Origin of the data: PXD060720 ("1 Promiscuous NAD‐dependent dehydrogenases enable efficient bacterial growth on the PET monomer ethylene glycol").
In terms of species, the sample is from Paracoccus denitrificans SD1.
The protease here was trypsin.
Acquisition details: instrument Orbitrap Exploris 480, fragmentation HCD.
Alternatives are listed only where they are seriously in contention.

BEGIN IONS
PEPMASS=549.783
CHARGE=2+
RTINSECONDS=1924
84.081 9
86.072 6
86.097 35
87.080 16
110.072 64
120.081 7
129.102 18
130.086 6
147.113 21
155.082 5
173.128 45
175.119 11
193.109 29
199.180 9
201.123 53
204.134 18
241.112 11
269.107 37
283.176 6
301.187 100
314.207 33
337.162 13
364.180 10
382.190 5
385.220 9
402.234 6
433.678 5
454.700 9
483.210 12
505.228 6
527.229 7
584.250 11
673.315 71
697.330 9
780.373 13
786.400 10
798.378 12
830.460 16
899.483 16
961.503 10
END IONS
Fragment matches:
y1 +K	147.113
y2 +G	204.134
y3 +P	301.187
y4 +T	402.234
y8	830.460
y9 +M	961.503
b2 +HM	269.107
b3 +L	382.190
b5 +SD	584.250
b6 +L	697.330
b7 +T	798.378
y1-H2O	129.102
y1-NH3	130.086
y3-H2O	283.176
b3-H2O	364.180
b7-H2O	780.373
a2	241.112
int. PG	155.082
imm K-NH3	84.081
imm L/I	86.097
imm H	110.072
Likeliest peptide: HMLSDLTPGK, 99%
Monoisotopic mass: 1097.5539 Da | From protein: NAD(P) transhydrogenase subunit alpha (Pden_4048, A1B9C0) | Residues: 338-347
Likely also present: TVLIPADNEK [z=2] - b2 201.123, b3 314.207, y4 505.228, y6 673.315, y7 786.400, y8 899.483